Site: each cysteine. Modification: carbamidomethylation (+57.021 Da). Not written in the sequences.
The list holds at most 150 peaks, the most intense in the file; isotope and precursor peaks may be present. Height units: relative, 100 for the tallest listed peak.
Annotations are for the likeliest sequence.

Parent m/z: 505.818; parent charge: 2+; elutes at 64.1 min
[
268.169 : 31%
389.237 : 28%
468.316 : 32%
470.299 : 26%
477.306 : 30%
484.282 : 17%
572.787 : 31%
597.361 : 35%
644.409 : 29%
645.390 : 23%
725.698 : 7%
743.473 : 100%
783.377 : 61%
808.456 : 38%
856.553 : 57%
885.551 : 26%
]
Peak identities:
mz,ion
389.237,y3 +LEK
644.409,y6 +AAI
743.473,y7 +V
856.553,y8 +I
477.306,y9^2+ +P
268.169,b3 +GPI
Best match: GPIVAAILEK - 0.99
Backbone bonds with an ion: 5 of 9; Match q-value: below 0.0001; Protein: Nucleoside diphosphate kinase (ndk, A5F9Z6); Residues: 70-79

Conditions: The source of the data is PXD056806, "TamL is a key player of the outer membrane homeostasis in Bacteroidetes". The sample was sourced from Flavobacterium johnsoniae. Sample conditions: medium: CYE medium. enzyme=trypsin. Instrument: timsTOF Pro.